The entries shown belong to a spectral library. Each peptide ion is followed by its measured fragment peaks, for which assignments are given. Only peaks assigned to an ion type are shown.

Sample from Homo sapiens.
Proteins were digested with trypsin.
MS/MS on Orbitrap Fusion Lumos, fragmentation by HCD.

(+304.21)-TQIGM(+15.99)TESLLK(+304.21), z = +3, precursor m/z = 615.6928
mz = 305.214 intensity = 13 ann = intact tag
mz = 451.319 intensity = 100 ann = y1
mz = 534.320 intensity = 12 ann = b2
mz = 564.403 intensity = 35 ann = y2
mz = 647.404 intensity = 17 ann = b3
mz = 677.487 intensity = 7 ann = y3
mz = 704.424 intensity = 17 ann = b4
mz = 764.519 intensity = 12 ann = y4
mz = 851.460 intensity = 11 ann = b5
P(correct): 99%

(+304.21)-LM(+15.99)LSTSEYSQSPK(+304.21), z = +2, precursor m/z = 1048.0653
mz = 305.214 intensity = 45 ann = intact tag
mz = 390.302 intensity = 16 ann = a1
mz = 418.298 intensity = 42 ann = b1
mz = 451.319 intensity = 36 ann = y1
mz = 501.336 intensity = 13 ann = b2-64
mz = 548.372 intensity = 100 ann = y2
mz = 565.333 intensity = 10 ann = b2
mz = 614.418 intensity = 9 ann = b3-64
mz = 635.404 intensity = 39 ann = y3
mz = 678.416 intensity = 12 ann = b3
mz = 701.450 intensity = 7 ann = b4-64
mz = 746.436 intensity = 7 ann = y4-17
mz = 763.464 intensity = 8 ann = y4
mz = 850.494 intensity = 22 ann = y5
mz = 1013.555 intensity = 9 ann = y6
mz = 1016.062 intensity = 7 ann = prec-64^2
mz = 1082.568 intensity = 9 ann = b7
mz = 1181.628 intensity = 8 ann = b8-64
mz = 1245.634 intensity = 7 ann = b8
P(correct): 99%